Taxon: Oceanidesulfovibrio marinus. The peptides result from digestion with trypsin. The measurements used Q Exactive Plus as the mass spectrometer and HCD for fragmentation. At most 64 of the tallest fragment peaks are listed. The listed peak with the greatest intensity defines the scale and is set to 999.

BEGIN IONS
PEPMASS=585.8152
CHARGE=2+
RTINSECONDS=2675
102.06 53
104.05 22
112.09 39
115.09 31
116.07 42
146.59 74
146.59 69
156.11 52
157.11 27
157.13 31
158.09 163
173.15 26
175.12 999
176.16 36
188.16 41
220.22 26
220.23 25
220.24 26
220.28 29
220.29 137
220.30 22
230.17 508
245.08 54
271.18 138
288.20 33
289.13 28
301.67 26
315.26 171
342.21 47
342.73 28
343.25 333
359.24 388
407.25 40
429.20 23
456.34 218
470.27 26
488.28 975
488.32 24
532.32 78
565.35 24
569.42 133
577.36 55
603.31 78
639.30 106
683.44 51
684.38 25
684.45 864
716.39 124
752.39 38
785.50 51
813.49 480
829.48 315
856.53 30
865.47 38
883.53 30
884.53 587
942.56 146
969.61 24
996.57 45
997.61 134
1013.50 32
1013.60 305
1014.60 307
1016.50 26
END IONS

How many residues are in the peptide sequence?
It contains 7 residues.

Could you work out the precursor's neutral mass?
First m/z − 1.00728, then × 2: 1169.616 Da.

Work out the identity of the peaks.
175.12 y1 +R | 532.32 y4 +LLM | 639.30 b3 +[TMT6plex]-MYD | 752.39 b4 +L | 865.47 b5 +L | 157.11 y1-H2O | 158.09 y1-NH3 | 289.13 y2-NH3 | 104.05 imm(M) | 112.09 imm(R-NH3) | 230.17 cleaved tag

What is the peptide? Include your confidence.
[TMT6plex]-MYDLLMR
Match confidence: highly likely
Runners-up: none
Further peaks fit a co-eluting peptide: [TMT6plex]-LLLDEAIR (2+, m/z 586.37): 288.20 y2 | 359.24 y3 | 456.34 b2 | 488.28 y4 | 569.42 b3 | 603.31 y5 | 684.45 b4 | 716.39 y6 | 813.49 b5 | 829.48 y7 | 884.53 b6 | 997.61 b7